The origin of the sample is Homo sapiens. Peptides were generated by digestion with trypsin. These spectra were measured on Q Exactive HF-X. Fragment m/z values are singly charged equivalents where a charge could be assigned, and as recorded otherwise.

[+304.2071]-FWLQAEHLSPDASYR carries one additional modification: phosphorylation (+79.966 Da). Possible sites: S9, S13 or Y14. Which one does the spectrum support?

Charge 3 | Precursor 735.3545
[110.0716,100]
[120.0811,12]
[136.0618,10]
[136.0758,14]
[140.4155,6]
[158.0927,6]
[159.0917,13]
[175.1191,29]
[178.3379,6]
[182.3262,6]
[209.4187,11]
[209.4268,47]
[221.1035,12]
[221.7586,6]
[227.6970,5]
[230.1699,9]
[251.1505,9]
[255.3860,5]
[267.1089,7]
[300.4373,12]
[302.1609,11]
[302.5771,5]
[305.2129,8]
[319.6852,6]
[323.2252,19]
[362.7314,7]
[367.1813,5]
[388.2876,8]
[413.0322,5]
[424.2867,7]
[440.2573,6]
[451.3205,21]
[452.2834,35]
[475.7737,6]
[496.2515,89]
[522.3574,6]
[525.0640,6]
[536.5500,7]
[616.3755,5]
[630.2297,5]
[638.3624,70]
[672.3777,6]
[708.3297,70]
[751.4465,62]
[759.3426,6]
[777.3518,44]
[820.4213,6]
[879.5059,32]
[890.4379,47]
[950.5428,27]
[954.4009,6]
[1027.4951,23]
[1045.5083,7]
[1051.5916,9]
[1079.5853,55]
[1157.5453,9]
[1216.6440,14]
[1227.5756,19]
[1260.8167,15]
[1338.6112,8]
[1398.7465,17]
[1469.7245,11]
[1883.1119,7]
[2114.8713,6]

A modification at S9 accounts for y4 at 496.2515 and y6 at 708.3297, whereas one at S13 does not. On the basis of y4 at 496.2515 and y6 at 708.3297, the site that fits is S9, not Y14. The site is S9: [+304.2071]-FWLQAEHLS[+79.9663]PDASYR.

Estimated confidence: high
Fragment annotation: 175.1191 y1; 496.2515 y4; 708.3297 y6; 452.2834 b1; 638.3624 b2; 751.4465 b3; 879.5059 b4; 950.5428 b5; 1079.5853 b6; 1216.6440 b7; 158.0927 y1-NH3; 777.3518 y7-H3PO4; 1027.4951 y9-H3PO4; 1227.5756 y11-H3PO4; 1398.7465 b9-H3PO4; 424.2867 a1; 1051.5916 a6; 251.1505 internal HL; 267.1089 internal EH; 110.0716 imm. H; 120.0811 imm. F; 136.0758 imm. Y; 159.0917 imm. W; 305.2129 intact tag